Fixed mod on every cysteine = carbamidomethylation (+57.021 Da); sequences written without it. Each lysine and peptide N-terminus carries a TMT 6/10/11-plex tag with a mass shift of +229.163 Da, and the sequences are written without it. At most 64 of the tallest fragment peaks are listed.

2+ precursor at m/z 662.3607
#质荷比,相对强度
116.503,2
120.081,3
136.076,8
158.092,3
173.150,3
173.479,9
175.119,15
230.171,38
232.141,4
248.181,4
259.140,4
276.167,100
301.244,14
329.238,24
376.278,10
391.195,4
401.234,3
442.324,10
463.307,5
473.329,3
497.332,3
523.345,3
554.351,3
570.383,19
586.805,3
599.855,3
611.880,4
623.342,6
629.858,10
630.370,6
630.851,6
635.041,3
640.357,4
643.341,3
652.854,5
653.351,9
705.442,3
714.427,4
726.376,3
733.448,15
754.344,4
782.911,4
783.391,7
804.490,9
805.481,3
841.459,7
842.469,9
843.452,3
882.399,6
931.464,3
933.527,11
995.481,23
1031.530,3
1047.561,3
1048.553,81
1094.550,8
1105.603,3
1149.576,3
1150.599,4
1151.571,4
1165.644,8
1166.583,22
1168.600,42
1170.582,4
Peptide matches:
1. VLQYAEDTR: 99%
PTMs: only the fixed ones; Calculated mass: 1322.7033 Da; Error: +2.7 ppm; Share of listed intensity explained: 61%; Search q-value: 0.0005; Protein: Uncharacterized protein (CHLRE_04g215500v5, A0A2K3DTP8); Position in protein: 564-572; Observed mass: 1322.707 Da; Residues the ladder does not order: none
Peak identities: {"136.08": "Imm-Y", "158.09": "y1-NH3", "175.12": "y1", "230.17": "tag ion", "259.14": "y2-NH3", "276.17": "y2", "301.24": "a1", "329.24": "b1", "391.20": "y3", "442.32": "b2", "570.38": "b3", "653.35": "precursor-H2O²⁺", "733.45": "b4", "754.34": "y6", "804.49": "b5", "882.40": "y7", "933.53": "b6", "995.48": "y8", "1031.53": "b7-NH3", "1048.55": "b7"}

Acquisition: Taxonomy: Chlamydomonas reinhardtii. Conditions of this sample: material: extracellular vesicles from culture medium. Proteolysis: trypsin. Spectra were recorded on Orbitrap Fusion using HCD fragmentation.